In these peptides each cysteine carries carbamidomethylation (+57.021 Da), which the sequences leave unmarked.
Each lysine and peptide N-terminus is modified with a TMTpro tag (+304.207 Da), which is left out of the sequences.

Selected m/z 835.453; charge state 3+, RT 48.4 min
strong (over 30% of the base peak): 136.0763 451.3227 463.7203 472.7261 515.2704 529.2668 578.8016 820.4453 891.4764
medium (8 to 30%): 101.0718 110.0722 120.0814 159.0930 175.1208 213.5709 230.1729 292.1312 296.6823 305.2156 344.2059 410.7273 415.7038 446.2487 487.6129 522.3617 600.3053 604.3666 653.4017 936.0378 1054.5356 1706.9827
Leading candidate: GELTDAYQLQVAEEMAK
Confidence in the match: 90%
Next best: -
Modified residues: only the fixed ones
Intensity explained: 35%
Bonds covered: 7 of 16
From protein: Jouberin (Ahi1, Q8K3E5)
Protein positions: 39-55
Organism: Mus musculus
Measured neutral mass: 2503.337 Da
Order not shown by the fragments: G1-L3, T4-D5, Q8-E14
Fragment matches: 101.0718 is Imm-Q | 136.0763 is Imm-Y | 305.2156 is intact tag | 451.3227 is y1 | 522.3617 is y2 | 604.3666 is b3 | 653.4017 is y3 | 820.4453 is b5 | 891.4764 is b6 | 1054.5356 is b7

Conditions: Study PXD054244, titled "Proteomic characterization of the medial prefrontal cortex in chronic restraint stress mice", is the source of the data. Species of origin: Mus musculus. The proteins underwent trypsin digestion. Mass spectrometer: Orbitrap Fusion Lumos.